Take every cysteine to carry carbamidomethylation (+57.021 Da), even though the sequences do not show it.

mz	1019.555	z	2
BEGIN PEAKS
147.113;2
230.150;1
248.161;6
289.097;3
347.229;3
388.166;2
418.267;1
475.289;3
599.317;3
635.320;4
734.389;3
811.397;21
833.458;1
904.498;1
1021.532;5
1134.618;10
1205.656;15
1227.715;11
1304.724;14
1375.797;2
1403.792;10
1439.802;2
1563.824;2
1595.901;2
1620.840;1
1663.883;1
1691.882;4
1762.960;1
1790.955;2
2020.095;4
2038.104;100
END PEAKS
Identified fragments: 147.113 (y1 +K), 248.161 (y2 +T), 347.229 (y3 +V), 418.267 (y4 +A), 475.289 (y5 +G), 635.320 (y6 +C), 734.389 (y7 +V), 833.458 (y8 +V), 904.498 (y9 +A), 1227.715 (y12 +PIL), 1439.802 (y14 +PD), 1595.901 (y15 +R), 599.317 (b5), 811.397 (b7 +PD), 1021.532 (b9 +PI), 1134.618 (b10 +L), 1205.656 (b11 +A), 1304.724 (b12 +V), 1403.792 (b13 +V), 1563.824 (b14 +C), 1620.840 (b15 +G), 1691.882 (b16 +A), 1790.955 (b17 +V), 230.150 (y2-H2O), 1375.797 (a13), 1663.883 (a16), 1762.960 (a17), 2038.104 (parent), 289.097 (internal CGA), 388.166 (internal VCGA)
Proposed sequence: (fo)-LTAERPDPILAVVCGAVTK [65%] or LT(fo)AERPDPILAVVCGAVTK [20%]
The peaks do not settle the modification site.
From protein: Biotin carboxylase (SMACR_09567, A0A8S8ZG96) | Location: 562-580

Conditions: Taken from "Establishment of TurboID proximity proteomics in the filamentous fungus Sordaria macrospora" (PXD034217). The sample originates from Sordaria macrospora. Recorded for this sample: material: mycelium; medium: Sordaria Westergaard's medium with 50 nM biotin and 40 mg/L arginine; time: 4 days growth; treatment: biotin boost 10 µM, 30 min; extract: biotin affinity purification (Strep-Tactin). Digestion enzyme: trypsin. Instrument for these spectra: Q Exactive HF. Multiply charged fragments may be listed at their singly charged m/z, since the data were charge-deconvoluted.